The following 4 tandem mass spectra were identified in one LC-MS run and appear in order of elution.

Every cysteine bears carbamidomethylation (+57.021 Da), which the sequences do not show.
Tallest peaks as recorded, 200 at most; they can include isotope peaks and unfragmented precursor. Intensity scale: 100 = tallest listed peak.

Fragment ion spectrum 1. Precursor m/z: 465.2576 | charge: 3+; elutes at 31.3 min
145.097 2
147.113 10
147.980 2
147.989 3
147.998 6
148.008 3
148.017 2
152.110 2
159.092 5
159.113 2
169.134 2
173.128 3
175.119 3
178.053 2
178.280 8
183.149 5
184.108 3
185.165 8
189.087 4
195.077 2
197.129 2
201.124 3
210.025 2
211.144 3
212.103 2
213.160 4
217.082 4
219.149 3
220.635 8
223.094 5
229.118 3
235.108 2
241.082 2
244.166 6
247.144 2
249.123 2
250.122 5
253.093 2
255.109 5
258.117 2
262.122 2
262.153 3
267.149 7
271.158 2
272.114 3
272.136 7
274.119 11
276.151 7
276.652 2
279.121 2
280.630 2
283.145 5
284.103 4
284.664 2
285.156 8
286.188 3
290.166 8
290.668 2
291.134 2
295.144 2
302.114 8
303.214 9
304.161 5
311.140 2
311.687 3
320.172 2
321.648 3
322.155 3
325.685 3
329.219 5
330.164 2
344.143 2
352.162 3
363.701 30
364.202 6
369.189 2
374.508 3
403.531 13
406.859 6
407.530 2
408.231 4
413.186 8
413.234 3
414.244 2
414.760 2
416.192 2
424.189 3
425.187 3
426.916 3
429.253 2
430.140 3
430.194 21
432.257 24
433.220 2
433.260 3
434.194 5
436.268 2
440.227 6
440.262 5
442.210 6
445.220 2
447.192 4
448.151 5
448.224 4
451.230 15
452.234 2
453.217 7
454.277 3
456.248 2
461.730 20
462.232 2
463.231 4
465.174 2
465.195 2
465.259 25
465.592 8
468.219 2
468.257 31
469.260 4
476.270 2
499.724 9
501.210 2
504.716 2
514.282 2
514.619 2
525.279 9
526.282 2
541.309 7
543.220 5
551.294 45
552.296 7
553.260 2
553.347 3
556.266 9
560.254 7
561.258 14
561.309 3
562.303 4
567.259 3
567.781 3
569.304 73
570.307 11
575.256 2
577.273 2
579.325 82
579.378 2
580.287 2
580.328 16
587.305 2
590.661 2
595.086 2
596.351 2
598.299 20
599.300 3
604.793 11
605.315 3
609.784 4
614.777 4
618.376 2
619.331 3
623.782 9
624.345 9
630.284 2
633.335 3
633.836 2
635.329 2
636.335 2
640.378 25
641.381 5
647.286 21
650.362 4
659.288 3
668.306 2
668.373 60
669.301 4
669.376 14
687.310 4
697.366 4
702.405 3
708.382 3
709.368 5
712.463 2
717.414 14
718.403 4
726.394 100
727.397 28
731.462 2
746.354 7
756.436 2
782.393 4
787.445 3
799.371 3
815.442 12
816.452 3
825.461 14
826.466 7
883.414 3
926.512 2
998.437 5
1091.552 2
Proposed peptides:
  DRPVTVFFERK, 99%
Modifications: none | Elemental formula: C64H100N18O17 | Error: -0.3 ppm | Cleavages seen: 10 of 10 | Protein's organism: Homo sapiens | Measured neutral mass: 1392.751 Da
Fragment matches: 147.11: y1 | 152.11: y2++ | 169.13: int. PV-CO | 173.13: int. VT-CO | 197.13: int. PV | 201.12: int. VT | 219.15: int. VF-CO | 247.14: int. VF | 255.11: b2-NH3 | 267.15: int. FF-CO | 272.14: b2 | 276.15: b5-H2O++ | 276.65: b5-H2O++ M+1 | 285.16: b5++ | 286.19: y2-NH3 | 290.17: y4++ | 290.67: y4++ M+1 | 295.14: int. FF | 303.21: y2 | 325.69: b6-H2O++ | 352.16: b3-NH3 | 363.70: y5++ | 364.20: y5++ M+1 | 369.19: b3 | 413.23: y6++ | 414.24: y3-H2O | 424.19: int. FFE | 426.92: y10+++ | 432.26: y3 | 433.22: int. FER | 433.26: y3 M+1 | 440.26: a4 | 451.23: b4-NH3 | 452.23: b4-NH3 M+1 | 454.28: int. RPVT | 465.26: prec+++ | 465.59: prec+++ M+1 | 468.26: b4 | 469.26: b4 M+1 | 541.31: a5 | 551.29: b5-H2O | 552.30: b5-H2O M+1 | 562.30: y4-NH3 | 569.30: b5 | 570.31: b5 M+1 | 579.33: y4 | 580.29: int. FFER | 580.33: y4 M+1 | 640.38: a6 | 641.38: a6 M+1 | 650.36: b6-H2O | 668.37: b6 | 669.38: b6 M+1 | 708.38: y5-H2O | 709.37: y5-NH3 | 726.39: y5 | 727.40: y5 M+1 | 787.45: a7 | 815.44: b7 | 816.45: b7 M+1 | 825.46: y6 | 826.47: y6 M+1 | 926.51: y7 | 1091.55: b9

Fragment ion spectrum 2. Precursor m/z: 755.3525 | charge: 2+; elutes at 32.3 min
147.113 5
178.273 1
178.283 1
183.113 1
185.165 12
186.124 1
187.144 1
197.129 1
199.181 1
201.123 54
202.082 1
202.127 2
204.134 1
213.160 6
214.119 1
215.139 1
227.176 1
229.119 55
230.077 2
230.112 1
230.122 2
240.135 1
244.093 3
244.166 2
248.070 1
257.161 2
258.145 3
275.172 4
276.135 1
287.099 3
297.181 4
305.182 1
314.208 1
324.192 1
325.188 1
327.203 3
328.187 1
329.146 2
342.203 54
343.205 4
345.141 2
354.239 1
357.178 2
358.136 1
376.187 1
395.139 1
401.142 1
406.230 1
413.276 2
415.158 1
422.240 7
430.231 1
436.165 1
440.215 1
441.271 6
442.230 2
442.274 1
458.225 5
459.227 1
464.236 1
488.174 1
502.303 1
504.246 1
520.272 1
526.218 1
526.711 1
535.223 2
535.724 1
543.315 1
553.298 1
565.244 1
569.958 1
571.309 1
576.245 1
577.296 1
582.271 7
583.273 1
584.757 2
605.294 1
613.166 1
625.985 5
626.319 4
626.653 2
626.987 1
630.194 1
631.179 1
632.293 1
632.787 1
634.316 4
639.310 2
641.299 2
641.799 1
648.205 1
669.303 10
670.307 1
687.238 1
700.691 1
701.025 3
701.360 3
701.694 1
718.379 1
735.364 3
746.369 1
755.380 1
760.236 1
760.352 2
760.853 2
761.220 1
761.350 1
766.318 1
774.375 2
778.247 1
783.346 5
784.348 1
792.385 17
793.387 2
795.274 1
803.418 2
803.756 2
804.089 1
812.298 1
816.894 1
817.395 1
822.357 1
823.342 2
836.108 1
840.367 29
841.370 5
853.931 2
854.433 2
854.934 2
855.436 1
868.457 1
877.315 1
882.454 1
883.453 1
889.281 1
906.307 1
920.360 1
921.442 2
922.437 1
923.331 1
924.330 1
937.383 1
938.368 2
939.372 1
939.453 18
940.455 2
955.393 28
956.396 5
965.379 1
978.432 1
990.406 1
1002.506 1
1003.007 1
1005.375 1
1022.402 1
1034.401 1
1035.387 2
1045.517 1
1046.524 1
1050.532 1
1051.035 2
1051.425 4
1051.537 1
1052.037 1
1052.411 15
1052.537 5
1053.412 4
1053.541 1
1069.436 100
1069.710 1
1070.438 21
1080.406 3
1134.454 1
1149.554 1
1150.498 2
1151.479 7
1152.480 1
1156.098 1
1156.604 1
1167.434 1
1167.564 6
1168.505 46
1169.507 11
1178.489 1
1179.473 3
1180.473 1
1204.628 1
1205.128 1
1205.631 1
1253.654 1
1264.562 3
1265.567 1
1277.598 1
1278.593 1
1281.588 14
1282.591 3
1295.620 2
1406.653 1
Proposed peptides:
  DILVNDGNSCFQK, 99%
Modifications: only the fixed ones | Elemental formula: C63H100N18O23S | Error: -1.7 ppm | Cleavages seen: 11 of 12 | Protein's organism: Homo sapiens | Measured neutral mass: 1508.690 Da
Fragment matches: 147.11: y1 | 185.17: int. LV-CO | 186.12: int. VN-CO | 199.18: int. IL-CO | 201.12: a2 | 202.08: int. NS | 202.13: a2 M+1 | 213.16: int. LV | 214.12: int. VN | 227.18: int. IL | 229.12: b2 | 230.08: int. ND | 230.12: b2 M+1 | 248.07: int. SC | 257.16: y2-H2O | 258.15: y2-NH3 | 275.17: y2 | 276.14: int. FQ | 287.10: int. NDG | 314.21: a3 | 324.19: b3-H2O | 327.20: int. LVN | 329.15: int. VND | 342.20: b3 | 343.21: b3 M+1 | 395.14: int. SCF | 401.14: int. NDGN | 413.28: a4 | 422.24: y3 | 436.17: int. CFQ | 441.27: b4 | 442.23: int. LVND | 442.27: b4 M+1 | 526.22: y9-H2O++ | 526.71: y9-NH3++ | 535.22: y9++ | 535.72: y9++ M+1 | 565.24: y4-NH3 | 576.25: y10-NH3++ | 582.27: y4 | 583.27: y4 M+1 | 584.76: y10++ | 632.29: y11-H2O++ | 632.79: y11-NH3++ | 641.30: y11++ | 641.80: y11++ M+1 | 669.30: y5 | 670.31: y5 M+1 | 766.32: y6-NH3 | 783.35: y6 | 784.35: y6 M+1 | 822.36: y7-H2O | 823.34: y7-NH3 | 840.37: y7 | 841.37: y7 M+1 | 937.38: y8-H2O | 938.37: y8-NH3 | 939.37: y8-NH3 M+1 | 955.39: y8 | 956.40: y8 M+1 | 1051.43: y9-H2O | 1052.41: y9-NH3 | 1053.41: y9-NH3 M+1 | 1069.44: y9 | 1070.44: y9 M+1 | 1150.50: y10-H2O | 1151.48: y10-NH3 | 1152.48: y10-NH3 M+1 | 1168.51: y10 | 1169.51: y10 M+1 | 1264.56: y11-NH3 | 1265.57: y11-NH3 M+1 | 1281.59: y11 | 1282.59: y11 M+1

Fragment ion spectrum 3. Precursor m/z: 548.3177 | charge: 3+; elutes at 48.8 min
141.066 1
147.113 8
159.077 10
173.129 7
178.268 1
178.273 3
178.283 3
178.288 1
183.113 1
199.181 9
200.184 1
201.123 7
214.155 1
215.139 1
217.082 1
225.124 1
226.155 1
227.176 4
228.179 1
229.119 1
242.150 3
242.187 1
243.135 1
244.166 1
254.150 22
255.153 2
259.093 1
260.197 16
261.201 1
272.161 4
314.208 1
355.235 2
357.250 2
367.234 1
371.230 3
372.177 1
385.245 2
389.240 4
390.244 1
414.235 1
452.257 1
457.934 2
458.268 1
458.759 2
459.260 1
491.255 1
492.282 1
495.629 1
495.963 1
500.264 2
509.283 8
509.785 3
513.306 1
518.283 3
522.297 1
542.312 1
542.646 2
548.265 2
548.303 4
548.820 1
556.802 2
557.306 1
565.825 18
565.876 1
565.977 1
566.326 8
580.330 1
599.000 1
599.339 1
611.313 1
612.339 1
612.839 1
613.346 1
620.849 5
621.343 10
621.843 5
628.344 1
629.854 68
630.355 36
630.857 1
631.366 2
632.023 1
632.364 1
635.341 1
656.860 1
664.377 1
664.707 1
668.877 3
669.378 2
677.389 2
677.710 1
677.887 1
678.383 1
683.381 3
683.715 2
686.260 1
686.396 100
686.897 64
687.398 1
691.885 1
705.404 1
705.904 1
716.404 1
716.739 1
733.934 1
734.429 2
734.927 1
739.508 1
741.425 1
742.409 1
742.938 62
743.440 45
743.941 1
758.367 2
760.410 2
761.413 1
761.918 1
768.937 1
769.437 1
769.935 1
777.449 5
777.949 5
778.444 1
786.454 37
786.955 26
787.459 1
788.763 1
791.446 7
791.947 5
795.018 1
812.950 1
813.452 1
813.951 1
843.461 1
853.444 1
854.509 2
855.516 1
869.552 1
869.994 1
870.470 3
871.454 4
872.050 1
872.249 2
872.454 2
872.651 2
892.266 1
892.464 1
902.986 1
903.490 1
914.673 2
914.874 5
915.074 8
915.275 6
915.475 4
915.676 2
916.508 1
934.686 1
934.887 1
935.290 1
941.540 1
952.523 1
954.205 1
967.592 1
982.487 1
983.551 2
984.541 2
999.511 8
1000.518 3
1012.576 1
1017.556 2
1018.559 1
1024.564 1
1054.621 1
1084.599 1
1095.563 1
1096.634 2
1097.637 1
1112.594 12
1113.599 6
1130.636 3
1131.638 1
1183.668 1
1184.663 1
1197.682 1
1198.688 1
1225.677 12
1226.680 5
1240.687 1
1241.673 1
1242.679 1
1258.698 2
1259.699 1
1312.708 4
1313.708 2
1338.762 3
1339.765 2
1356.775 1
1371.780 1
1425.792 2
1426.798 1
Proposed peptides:
  ASLLQLTRELEELK, 99%
Modifications: none | Elemental formula: C72H127N19O24 | Error: +0.7 ppm | Cleavages seen: 13 of 13 | Protein's organism: Homo sapiens | Measured neutral mass: 1641.931 Da
Fragment matches: 141.07: b2-H2O | 147.11: y1 | 159.08: b2 | 173.13: int. SL-CO | 183.11: int. SL-H2O | 199.18: int. LL-CO | 200.18: int. LL-CO M+1 | 201.12: int. SL | 214.16: int. LQ-CO | 215.14: int. LT | 225.12: int. EL-H2O | 227.18: int. LL | 228.18: int. LL M+1 | 242.15: int. LQ | 242.19: y2-H2O | 243.14: int. EL | 244.17: a3 | 254.15: b3-H2O | 255.15: b3-H2O M+1 | 259.09: int. EE | 260.20: y2 | 261.20: y2 M+1 | 272.16: b3 | 314.21: int. SLL | 355.24: int. LLQ | 357.25: a4 | 367.23: b4-H2O | 371.23: y3-H2O | 372.18: int. ELE | 385.25: b4 | 389.24: y3 | 390.24: y3 M+1 | 457.93: y11+++ | 458.27: y11+++ M+1 | 458.76: y7++ | 459.26: y7++ M+1 | 495.63: y12+++ | 495.96: y12+++ M+1 | 509.28: y8++ | 509.79: y8++ M+1 | 513.31: b5 | 518.28: y4 | 542.31: prec-H2O+++ | 542.65: prec-NH3+++ | 565.83: y9++ | 566.33: y9++ M+1 | 620.85: y10-H2O++ | 621.34: y10-NH3++ | 621.84: y10-NH3++ M+1 | 629.85: y10++ | 630.36: y10++ M+1 | 630.86: y10++ M+2 | 677.39: y11-H2O++ | 677.89: y11-H2O++ M+1 | 678.38: y11-H2O++ M+2 | 686.40: y11++ | 686.90: y11++ M+1 | 687.40: y11++ M+2 | 733.93: y12-H2O++ | 734.43: y12-NH3++ | 734.93: y12-NH3++ M+1 | 742.94: y12++ | 743.44: y12++ M+1 | 743.94: y12++ M+2 | 760.41: y6 | 761.41: y6 M+1 | 777.45: y13-H2O++ | 777.95: y13-H2O++ M+1 | 778.44: y13-H2O++ M+2 | 786.45: y13++ | 786.96: y13++ M+1 | 787.46: y13++ M+2 | 916.51: y7 | 1012.58: b9 | 1017.56: y8 | 1018.56: y8 M+1 | 1130.64: y9 | 1131.64: y9 M+1 | 1240.69: y10-H2O | 1241.67: y10-NH3 | 1242.68: y10-NH3 M+1 | 1258.70: y10 | 1259.70: y10 M+1 | 1371.78: y11

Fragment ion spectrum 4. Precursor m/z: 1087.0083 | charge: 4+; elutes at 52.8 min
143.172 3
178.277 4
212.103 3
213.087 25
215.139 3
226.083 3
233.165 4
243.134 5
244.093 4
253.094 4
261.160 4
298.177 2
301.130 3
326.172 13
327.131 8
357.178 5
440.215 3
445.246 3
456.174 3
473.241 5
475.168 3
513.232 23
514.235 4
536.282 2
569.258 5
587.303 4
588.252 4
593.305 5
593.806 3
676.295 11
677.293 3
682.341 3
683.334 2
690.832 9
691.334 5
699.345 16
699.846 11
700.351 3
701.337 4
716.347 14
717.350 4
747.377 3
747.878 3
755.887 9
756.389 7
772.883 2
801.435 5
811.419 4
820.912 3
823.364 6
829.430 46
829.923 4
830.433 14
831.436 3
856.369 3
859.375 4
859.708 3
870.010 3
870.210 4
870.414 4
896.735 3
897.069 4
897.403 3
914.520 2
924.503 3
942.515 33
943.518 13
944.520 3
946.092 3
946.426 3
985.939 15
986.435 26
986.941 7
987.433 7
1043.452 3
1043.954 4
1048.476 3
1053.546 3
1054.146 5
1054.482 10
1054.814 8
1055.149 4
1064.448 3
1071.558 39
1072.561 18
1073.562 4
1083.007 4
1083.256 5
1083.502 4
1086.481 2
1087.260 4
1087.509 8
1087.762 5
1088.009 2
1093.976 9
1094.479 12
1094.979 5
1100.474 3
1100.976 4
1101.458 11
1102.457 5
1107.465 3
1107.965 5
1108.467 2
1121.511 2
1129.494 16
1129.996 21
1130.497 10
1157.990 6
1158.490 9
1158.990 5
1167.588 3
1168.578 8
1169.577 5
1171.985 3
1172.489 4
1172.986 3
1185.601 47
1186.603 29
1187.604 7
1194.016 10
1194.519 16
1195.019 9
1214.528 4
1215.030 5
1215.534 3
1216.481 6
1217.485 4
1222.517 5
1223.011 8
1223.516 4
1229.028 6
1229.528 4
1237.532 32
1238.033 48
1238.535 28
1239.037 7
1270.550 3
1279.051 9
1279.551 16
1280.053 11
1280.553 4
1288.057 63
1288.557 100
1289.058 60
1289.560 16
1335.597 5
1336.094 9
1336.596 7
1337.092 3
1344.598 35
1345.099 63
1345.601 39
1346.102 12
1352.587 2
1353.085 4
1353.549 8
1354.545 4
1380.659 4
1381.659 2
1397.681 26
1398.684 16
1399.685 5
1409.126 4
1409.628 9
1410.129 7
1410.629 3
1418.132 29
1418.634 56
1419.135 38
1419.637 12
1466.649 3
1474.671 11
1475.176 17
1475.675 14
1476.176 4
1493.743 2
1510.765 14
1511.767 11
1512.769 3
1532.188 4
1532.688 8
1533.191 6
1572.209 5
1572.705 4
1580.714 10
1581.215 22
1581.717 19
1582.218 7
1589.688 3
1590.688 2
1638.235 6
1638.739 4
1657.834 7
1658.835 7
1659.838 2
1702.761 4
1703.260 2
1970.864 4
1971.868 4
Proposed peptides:
  KLSEEEILENPDLFLTSEATDYGRQLHDDYFYHDEL, 99%
Modifications: none | Elemental formula: C194H282N46O68 | Error: +0.4 ppm | Cleavages seen: 24 of 35 | Protein's organism: Homo sapiens | Measured neutral mass: 4344.004 Da
Fragment matches: 212.10: int. NP | 213.09: int. PD | 215.14: int. LT | 226.08: int. EN-H2O | 233.17: int. LF-CO | 243.13: y2-H2O | 244.09: int. EN | 253.09: int. HD | 261.16: int. LF | 301.13: int. YH | 326.17: int. PDL | 327.13: int. NPD | 357.18: int. LEN | 440.22: int. NPDL | 456.17: int. ENPD | 473.24: int. PDLF | 475.17: int. SEEE | 513.23: y4 | 514.24: y4 M+1 | 536.28: b9++ | 587.30: b5 | 593.31: b10++ | 593.81: b10++ M+1 | 676.30: y5 | 677.29: y5 M+1 | 690.83: b12-NH3++ | 691.33: b12-NH3++ M+1 | 699.35: b12++ | 699.85: b12++ M+1 | 700.35: b12++ M+2 | 716.35: b6 | 717.35: b6 M+1 | 747.38: b13-NH3++ | 747.88: b13-NH3++ M+1 | 755.89: b13++ | 756.39: b13++ M+1 | 801.44: a7 | 811.42: b7-H2O | 820.91: b14-NH3++ | 823.36: y6 | 829.43: b7 | 830.43: b7 M+1 | 831.44: b7 M+2 | 896.74: y22+++ | 897.07: y22+++ M+1 | 897.40: y22+++ M+2 | 914.52: a8 | 924.50: b8-H2O | 942.52: b8 | 943.52: b8 M+1 | 944.52: b8 M+2 | 985.94: y15++ | 986.44: y7 | 987.43: y7 M+1 | 1043.45: y16++ | 1043.95: y16++ M+1 | 1053.55: b9-H2O | 1054.15: y26+++ | 1054.48: y26+++ M+1 | 1054.81: y26+++ M+2 | 1055.15: y26+++ M+3 | 1071.56: b9 | 1072.56: b9 M+1 | 1073.56: b9 M+2 | 1093.98: y17++ | 1094.48: y17++ M+1 | 1094.98: y17++ M+2 | 1101.46: y8 | 1102.46: y8 M+1 | 1129.49: y18++ | 1130.00: y18++ M+1 | 1130.50: y18++ M+2 | 1167.59: b10-H2O | 1168.58: b10-NH3 | 1169.58: b10-NH3 M+1 | 1185.60: b10 | 1186.60: b10 M+1 | 1187.60: b10 M+2 | 1194.02: y19++ | 1194.52: y19++ M+1 | 1195.02: y19++ M+2 | 1216.48: y9 | 1217.49: y9 M+1 | 1229.03: y20-NH3++ | 1229.53: y20-NH3++ M+1 | 1237.53: y20++ | 1238.03: y20++ M+1 | 1238.54: y20++ M+2 | 1239.04: y20++ M+3 | 1279.05: y21-H2O++ | 1279.55: y21-NH3++ | 1280.05: y21-NH3++ M+1 | 1280.55: y21-NH3++ M+2 | 1288.06: y21++ | 1288.56: y21++ M+1 | 1289.06: y21++ M+2 | 1289.56: y21++ M+3 | 1335.60: y22-H2O++ | 1336.09: y22-NH3++ | 1336.60: y22-NH3++ M+1 | 1337.09: y22-NH3++ M+2 | 1344.60: y22++ | 1345.10: y22++ M+1 | 1345.60: y22++ M+2 | 1346.10: y22++ M+3 | 1353.55: y10 | 1354.55: y10 M+1 | 1380.66: b12-NH3 | 1381.66: b12-NH3 M+1 | 1397.68: b12 | 1398.68: b12 M+1 | 1399.69: b12 M+2 | 1409.13: y23-H2O++ | 1409.63: y23-NH3++ | 1410.13: y23-NH3++ M+1 | 1410.63: y23-NH3++ M+2 | 1418.13: y23++ | 1418.63: y23++ M+1 | 1419.14: y23++ M+2 | 1419.64: y23++ M+3 | 1474.67: y24++ | 1475.18: y24++ M+1 | 1475.68: y24++ M+2 | 1476.18: y24++ M+3 | 1493.74: b13-NH3 | 1510.77: b13 | 1511.77: b13 M+1 | 1512.77: b13 M+2 | 1532.19: y25++ | 1532.69: y25++ M+1 | 1533.19: y25++ M+2 | 1572.21: y26-NH3++ | 1572.71: y26-NH3++ M+1 | 1580.71: y26++ | 1581.22: y26++ M+1 | 1581.72: y26++ M+2 | 1582.22: y26++ M+3 | 1657.83: b14 | 1658.84: b14 M+1 | 1659.84: b14 M+2 | 1970.86: y15 | 1971.87: y15 M+1

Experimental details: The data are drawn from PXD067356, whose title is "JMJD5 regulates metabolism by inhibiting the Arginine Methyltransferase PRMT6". The study covers Homo sapiens and Mus musculus. The sample: genotype: JMJD5 catalytically dead mutant. Peptides were generated by digestion with trypsin. For these measurements the instrument was Orbitrap Fusion Lumos and fragmentation was done by HCD.